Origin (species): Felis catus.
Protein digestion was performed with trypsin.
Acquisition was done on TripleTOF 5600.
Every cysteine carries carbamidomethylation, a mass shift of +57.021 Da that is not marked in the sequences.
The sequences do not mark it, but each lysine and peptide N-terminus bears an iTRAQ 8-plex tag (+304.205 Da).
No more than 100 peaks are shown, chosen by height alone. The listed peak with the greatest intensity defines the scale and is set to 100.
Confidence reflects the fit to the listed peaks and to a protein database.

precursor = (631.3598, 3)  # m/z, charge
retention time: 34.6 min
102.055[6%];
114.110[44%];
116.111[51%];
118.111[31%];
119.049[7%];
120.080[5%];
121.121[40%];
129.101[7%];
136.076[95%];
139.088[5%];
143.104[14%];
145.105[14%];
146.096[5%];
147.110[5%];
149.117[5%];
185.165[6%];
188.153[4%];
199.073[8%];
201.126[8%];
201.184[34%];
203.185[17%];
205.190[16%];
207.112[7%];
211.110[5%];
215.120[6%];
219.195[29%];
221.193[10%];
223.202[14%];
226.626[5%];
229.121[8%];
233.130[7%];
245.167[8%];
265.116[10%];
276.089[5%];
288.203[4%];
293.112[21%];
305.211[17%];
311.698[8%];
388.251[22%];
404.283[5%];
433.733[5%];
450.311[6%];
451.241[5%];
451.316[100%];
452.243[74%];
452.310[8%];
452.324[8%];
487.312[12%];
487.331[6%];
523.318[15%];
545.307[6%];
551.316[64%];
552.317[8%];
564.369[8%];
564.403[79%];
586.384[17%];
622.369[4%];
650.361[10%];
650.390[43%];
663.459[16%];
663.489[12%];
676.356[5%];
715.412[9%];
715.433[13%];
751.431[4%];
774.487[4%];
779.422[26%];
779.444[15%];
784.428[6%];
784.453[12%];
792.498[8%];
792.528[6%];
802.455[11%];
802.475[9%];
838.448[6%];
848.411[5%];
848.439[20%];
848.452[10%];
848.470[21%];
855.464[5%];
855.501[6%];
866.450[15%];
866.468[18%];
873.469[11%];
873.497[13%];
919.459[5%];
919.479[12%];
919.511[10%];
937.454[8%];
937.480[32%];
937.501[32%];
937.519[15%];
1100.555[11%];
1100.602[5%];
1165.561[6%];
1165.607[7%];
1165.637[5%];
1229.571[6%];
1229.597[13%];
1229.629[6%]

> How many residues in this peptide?
11 residues.

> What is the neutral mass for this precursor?
It comes to 1891.058 Da, via (m/z − 1.00728) × 3.

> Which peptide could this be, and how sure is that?
M(+15.99)VVESAYEVIK (prob. 99%)

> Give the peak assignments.
  451.316 y1
  564.403 y2
  663.459 y3
  792.528 y4
  452.243 b1
  551.316 b2
  650.390 b3
  779.422 b4
  866.468 b5
  937.501 b6
  1100.555 b7
  1229.597 b8
  774.487 y4-H2O
  388.251 y4-NH3++
  586.384 b3-CH4SO
  715.433 b4-CH4SO
  802.455 b5-CH4SO
  848.452 b5-H2O
  873.497 b6-CH4SO
  919.479 b6-H2O
  1165.607 b8-CH4SO
  523.318 a2
  751.431 a4
  265.116 internal YE-CO
  293.112 internal YE
  102.055 imm E
  136.076 imm Y
  305.211 intact tag
  114.110 reporter
  116.111 reporter
  118.111 reporter
  121.121 reporter
  552.317 b2 iso1

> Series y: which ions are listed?
y1, y2, y3 and y4.

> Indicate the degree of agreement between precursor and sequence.
The calculated m/z equals 631.3601; accordingly, the error equals -0.5 ppm.

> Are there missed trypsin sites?
Zero.